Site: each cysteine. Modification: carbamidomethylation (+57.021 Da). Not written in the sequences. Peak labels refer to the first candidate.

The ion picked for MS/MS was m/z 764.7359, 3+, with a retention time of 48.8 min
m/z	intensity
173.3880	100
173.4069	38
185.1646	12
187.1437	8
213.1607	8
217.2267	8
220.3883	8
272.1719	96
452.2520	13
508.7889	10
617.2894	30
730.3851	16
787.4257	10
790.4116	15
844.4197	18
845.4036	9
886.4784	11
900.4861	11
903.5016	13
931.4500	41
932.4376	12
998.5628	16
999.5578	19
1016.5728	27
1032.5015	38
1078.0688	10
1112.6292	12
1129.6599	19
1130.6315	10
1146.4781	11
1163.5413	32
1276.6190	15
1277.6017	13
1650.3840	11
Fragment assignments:
  185.16 a2+
  213.16 b2+
  272.17 y2+
  617.29 y5+
  730.39 y6+
  790.41 b7+
  844.42 y7+
  886.48 b8-NH3+
  903.50 b8+
  931.45 y8+
  998.56 b9-H2O+
  999.56 b9-NH3+
  1016.57 b9+
  1032.50 y9+
  1112.63 b10-NH3+
  1129.66 b10+
  1163.54 y10+
  1276.62 y11+
ID: LVNFTNTILIMTSNLTEDPR (confidence 0.99)
PTMs: none | Elemental formula: C100H166N26O33S | Error: +1.2 ppm | Matched intensity: 61% | Bond coverage: 11 of 19 | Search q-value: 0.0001 | Protein match: Chaperone protein ClpB (clpB, A0A0D8FVV8) | Location: 697-716 | Organism: Ferrimicrobium acidiphilum | Order not fixed by the main ion series: L1-V2, N3-T7, T16-D18, P19-R20

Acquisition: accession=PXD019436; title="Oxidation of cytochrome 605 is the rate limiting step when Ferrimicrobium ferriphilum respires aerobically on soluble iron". The sample originates from Ferrimicrobium acidiphilum DSM 19497. Proteolytic enzyme: trypsin. The measurements used Orbitrap Fusion as the mass spectrometer and HCD for fragmentation.